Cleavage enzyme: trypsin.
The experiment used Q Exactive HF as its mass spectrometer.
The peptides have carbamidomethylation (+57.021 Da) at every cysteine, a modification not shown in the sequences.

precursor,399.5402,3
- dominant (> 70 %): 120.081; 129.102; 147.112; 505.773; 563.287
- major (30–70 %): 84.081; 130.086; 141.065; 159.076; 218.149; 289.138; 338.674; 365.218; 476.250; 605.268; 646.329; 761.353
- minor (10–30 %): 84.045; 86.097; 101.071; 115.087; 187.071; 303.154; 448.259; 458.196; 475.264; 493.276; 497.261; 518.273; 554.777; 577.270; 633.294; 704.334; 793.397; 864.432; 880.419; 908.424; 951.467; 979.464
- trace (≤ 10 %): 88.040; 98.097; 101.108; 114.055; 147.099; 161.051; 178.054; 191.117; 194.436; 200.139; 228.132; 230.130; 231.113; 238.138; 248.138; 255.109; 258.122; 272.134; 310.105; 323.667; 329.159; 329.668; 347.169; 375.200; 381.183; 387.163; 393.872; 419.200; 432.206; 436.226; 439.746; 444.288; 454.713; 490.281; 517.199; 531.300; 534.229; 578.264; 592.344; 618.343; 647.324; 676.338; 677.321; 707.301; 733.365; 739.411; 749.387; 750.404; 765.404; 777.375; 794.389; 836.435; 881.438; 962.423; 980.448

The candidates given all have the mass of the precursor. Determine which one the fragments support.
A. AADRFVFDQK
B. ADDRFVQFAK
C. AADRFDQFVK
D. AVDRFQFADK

B; ADDRFVQFAK.

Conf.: 99%
Identified fragments: 84.045 (immonium Q-NH3), 84.081 (immonium K-NH3), 88.040 (immonium D), 101.071 (immonium Q), 101.108 (immonium K), 120.081 (immonium F), 129.102 (y1-H2O+), 130.086 (y1-NH3+), 147.112 (y1+), 159.076 (a2+), 187.071 (b2+), 200.139 (y2-H2O+), 218.149 (y2+), 228.132 (int(VQ)), 272.134 (int(DR)), 347.169 (int(QFA)), 365.218 (y3+), 375.200 (int(FVQ)), 387.163 (int(DDR)), 419.200 (int(DRF)), 439.746 (y7-NH3++), 448.259 (y7++), 458.196 (b4+), 475.264 (y4-H2O+), 476.250 (y4-NH3+), 493.276 (y4+), 497.261 (y8-NH3++), 505.773 (y8++), 518.273 (int(DRFV)), 531.300 (int(RFVQ)), 534.229 (int(DDRF)), 554.777 (y9-NH3++), 563.287 (y9++), 577.270 (a5+), 592.344 (y5+), 605.268 (b5+), 676.338 (a6+), 704.334 (b6+), 739.411 (y6+), 951.467 (a8+), 979.464 (b8+)